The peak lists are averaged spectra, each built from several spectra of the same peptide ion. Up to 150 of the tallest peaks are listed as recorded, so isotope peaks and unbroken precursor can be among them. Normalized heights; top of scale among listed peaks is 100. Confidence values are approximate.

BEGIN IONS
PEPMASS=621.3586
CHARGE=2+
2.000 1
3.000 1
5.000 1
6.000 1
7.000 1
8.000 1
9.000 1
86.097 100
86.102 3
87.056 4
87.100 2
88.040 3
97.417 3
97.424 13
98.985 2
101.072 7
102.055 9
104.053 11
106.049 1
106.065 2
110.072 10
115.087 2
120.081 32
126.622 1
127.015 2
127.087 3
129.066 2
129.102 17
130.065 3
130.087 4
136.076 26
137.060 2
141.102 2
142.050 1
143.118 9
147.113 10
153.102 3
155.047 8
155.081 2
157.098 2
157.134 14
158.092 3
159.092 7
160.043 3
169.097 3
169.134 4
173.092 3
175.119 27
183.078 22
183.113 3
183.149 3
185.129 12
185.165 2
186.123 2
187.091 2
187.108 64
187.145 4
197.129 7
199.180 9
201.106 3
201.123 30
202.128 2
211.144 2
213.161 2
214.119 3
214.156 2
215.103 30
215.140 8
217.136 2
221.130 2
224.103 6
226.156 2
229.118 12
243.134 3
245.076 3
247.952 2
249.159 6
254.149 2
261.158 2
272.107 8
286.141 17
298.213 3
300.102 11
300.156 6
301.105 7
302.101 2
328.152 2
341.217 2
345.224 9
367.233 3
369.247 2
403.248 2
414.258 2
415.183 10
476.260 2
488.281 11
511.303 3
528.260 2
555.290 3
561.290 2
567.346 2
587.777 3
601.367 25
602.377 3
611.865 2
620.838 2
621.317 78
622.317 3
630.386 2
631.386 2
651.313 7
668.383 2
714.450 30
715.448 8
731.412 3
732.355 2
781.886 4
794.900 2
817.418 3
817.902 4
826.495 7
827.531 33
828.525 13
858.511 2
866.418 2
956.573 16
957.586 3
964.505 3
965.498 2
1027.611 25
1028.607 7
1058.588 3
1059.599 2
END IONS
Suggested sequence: DVAEILLE(me)GLR
Assignment confidence: very high
Modifications: methylation on E8; Chemical formula: C55H96N14O18; Share of listed intensity explained: 45%
Labelled peaks: 86.097 imm(L/I) | 87.100 imm(L/I) iso1 | 88.040 a1+ | 102.055 imm(E) | 158.092 y1-NH3+ | 175.119 y1+ | 187.108 a2+ | 215.103 b2+ | 215.140 internal EI-CO | 243.134 internal EI | 286.141 b3+ | 300.156 internal VAE | 345.224 y3+ | 415.183 b4+ | 488.281 y4+ | 528.260 b5+ | 601.367 y5+ | 602.377 y5+ iso1 | 714.450 y6+ | 715.448 y6+ iso1 | 827.531 y7+ | 828.525 y7+ iso1 | 956.573 y8+ | 957.586 y8+ iso1 | 1027.611 y9+ | 1028.607 y9+ iso1

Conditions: Sample: Escherichia coli. Fragmented using HCD.